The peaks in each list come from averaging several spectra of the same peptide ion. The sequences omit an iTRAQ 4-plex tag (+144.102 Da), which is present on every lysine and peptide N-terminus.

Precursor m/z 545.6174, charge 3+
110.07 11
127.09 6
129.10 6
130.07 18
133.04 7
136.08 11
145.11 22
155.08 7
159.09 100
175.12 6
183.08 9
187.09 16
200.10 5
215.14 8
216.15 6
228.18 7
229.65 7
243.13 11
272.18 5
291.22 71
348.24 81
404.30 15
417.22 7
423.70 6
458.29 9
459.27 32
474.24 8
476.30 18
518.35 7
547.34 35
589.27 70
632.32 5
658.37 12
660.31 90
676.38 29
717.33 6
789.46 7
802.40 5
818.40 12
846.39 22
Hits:
- ASNGDAWIEAQGK, probability 0.99
Mods: only the fixed ones; Calculated mass: 1633.8304 Da; Share of listed intensity explained: 81%; Backbone bonds with an ion: 11 of 12; Residues whose order the peaks leave open: S2-N3
Ions assigned:
mz,ion
145.11,whole tag
159.09,W immonium
200.10,internal AQ
215.14,internal IE-28
216.15,b1
243.13,internal IE
291.22,y1
348.24,y2
417.22,b3
458.29,y3-18
459.27,y3-17
474.24,b4
476.30,y3
547.34,y4
589.27,b5
632.32,a6
658.37,y5-18
660.31,b6
676.38,y5
789.46,y6
818.40,a7
846.39,b7

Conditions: Sample origin: Plasmodium falciparum. Ion dissociation was performed by HCD.